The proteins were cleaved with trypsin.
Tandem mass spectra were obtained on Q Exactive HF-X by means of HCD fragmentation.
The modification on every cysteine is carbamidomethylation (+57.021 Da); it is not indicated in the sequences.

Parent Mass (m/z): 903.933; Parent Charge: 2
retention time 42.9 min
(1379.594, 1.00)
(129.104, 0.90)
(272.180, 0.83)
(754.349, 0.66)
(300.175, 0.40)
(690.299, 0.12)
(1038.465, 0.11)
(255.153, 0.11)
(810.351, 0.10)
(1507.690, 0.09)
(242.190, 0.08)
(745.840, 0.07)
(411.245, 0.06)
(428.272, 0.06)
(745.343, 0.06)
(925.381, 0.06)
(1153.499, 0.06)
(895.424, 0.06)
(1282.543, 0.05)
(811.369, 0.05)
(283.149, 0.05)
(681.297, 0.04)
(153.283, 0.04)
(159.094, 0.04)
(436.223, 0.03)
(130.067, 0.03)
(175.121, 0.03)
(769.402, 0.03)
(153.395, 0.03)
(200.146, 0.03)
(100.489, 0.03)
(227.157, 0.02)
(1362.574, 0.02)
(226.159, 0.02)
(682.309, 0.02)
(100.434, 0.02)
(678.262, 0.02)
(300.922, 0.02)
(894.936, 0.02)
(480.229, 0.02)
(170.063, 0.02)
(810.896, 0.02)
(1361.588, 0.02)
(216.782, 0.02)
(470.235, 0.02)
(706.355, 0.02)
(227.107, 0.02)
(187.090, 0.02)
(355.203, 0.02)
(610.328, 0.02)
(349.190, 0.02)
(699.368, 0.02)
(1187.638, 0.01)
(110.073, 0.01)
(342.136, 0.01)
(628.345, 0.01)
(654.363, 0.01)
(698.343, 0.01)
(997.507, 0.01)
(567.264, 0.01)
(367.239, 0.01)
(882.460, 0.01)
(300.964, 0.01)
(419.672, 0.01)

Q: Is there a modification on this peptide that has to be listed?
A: Nope.

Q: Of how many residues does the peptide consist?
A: Length: 15 residues.

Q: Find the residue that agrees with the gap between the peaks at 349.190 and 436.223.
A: Difference 87.033, in line with serine (S) (residue mass 87.032).

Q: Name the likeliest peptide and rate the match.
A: WIKPEDLDENMSSSR (0.99)

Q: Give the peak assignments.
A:
159.094 imm W
175.121 y1
226.159 int KP
227.107 int PE
242.190 int IK
272.180 a2
300.175 b2
342.136 int PED
349.190 y3
355.203 int KPE
411.245 b3-NH3
428.272 b3
436.223 y4
470.235 int KPED
567.264 y5
654.363 b5
690.299 y12^2+
745.343 y13-H2O^2+
745.840 y13-NH3^2+
754.349 y13^2+
769.402 b6
810.351 y7
810.896 y14^2+
894.936 precursor-H2O^2+
895.424 precursor-NH3^2+
925.381 y8
997.507 b8
1038.465 y9
1153.499 y10
1282.543 y11
1361.588 y12-H2O
1362.574 y12-NH3
1379.594 y12
1507.690 y13

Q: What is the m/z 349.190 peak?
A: The ion observed at m/z 349.190 is y3. It represents the last 3 residues (SSR), charge 1+.